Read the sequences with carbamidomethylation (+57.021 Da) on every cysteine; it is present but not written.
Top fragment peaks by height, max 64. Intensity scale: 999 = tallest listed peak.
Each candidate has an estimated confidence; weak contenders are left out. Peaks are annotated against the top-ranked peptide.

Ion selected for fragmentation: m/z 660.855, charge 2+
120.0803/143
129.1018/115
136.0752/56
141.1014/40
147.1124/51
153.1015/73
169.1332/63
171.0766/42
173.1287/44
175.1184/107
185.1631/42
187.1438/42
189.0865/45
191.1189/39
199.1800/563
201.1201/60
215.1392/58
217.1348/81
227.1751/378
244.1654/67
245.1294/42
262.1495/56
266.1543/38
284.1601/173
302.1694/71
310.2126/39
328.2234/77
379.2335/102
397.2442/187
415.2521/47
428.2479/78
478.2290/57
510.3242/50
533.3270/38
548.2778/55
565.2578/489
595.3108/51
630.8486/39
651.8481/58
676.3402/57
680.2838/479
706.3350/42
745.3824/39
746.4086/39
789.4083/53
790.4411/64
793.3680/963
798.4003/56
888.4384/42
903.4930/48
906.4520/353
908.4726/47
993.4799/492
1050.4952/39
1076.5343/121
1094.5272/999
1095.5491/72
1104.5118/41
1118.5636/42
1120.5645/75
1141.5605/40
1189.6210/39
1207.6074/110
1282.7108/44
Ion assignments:
* 262.1495 = y(2) +RS
* 478.2290 = y(4) +SE
* 565.2578 = y(5) +S
* 680.2838 = y(6) +D
* 793.3680 = y(7) +L
* 906.4520 = y(8) +I
* 993.4799 = y(9) +S
* 1094.5272 = y(10) +T
* 1207.6074 = y(11) +L
* 227.1751 = b(2) +LL
* 328.2234 = b(3) +T
* 415.2521 = b(4) +S
* 888.4384 = y(8)-H2O
* 1076.5343 = y(10)-H2O
* 1189.6210 = y(11)-H2O
* 595.3108 = y(11)-H2O++
* 310.2126 = b(3)-H2O
* 397.2442 = b(4)-H2O
* 510.3242 = b(5)-H2O
* 199.1800 = a(2)
* 651.8481 = parent-H2O++
* 171.0766 = int. TS-H2O
* 187.1438 = int. LT-CO
* 189.0865 = int. TS
* 215.1392 = int. LT
* 284.1601 = int. LTS-H2O
* 302.1694 = int. LTS
Suggested sequence: LLTSILDSSERS
Assignment confidence: near certain
Not ruled out: none close
Elemental formula: C55H97N15O22
Share of listed intensity explained: 74%
Cleavages seen: 9 of 11
Protein match: Kynureninase (Kynu, Q9CXF0)
Taxon: Mus musculus
Precursor neutral mass: 1319.695 Da
Order not fixed by the main ion series: S9-E10, R11-S12

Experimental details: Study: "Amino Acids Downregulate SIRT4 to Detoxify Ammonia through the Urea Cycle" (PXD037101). The sample analysed here came from Mus musculus. The study asks how amino acids regulate ammonia removal and shows that SIRT4 removes lysine carbamylation from ornithine transcarbamylase (OTC K307) to inactivate it. These two runs are carbamyl-lysine-enriched peptide analyses of mouse liver, used to screen for carbamylated proteins. Conditions of this sample: material: liver; extract: carbamyl-lysine peptide immunoenrichment. Proteins were cut into peptides with trypsin. These are HCD spectra acquired on Orbitrap Fusion Lumos.